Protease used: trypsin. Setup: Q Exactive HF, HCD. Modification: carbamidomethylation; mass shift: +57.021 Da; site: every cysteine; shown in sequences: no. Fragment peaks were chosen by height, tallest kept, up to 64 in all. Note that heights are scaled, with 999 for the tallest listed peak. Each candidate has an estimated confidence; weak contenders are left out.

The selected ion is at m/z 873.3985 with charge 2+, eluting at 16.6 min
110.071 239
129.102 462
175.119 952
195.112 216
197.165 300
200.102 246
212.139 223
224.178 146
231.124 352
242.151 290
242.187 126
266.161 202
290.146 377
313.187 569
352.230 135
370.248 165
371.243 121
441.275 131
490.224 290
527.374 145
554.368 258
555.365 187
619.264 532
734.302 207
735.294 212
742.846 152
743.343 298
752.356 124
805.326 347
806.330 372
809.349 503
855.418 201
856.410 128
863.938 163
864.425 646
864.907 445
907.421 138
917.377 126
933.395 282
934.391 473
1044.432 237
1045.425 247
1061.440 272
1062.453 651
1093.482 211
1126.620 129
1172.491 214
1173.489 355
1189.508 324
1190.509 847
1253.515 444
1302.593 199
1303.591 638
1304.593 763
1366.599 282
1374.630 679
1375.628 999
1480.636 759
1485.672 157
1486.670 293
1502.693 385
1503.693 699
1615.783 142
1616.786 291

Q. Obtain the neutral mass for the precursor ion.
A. 1744.782 Da. Working: subtract the proton mass 1.00728 from the m/z, then multiply by 2.

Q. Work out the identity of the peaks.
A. y1 (175.119); y7 (907.421); y9 (1093.482); y10 (1253.515); y11 (1366.599); y12 (1480.636); y13^2+ (809.349); b2 (266.161); immonium H (110.071)

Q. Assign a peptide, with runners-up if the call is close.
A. KHNLCGETEEEMIR, almost certain, 99%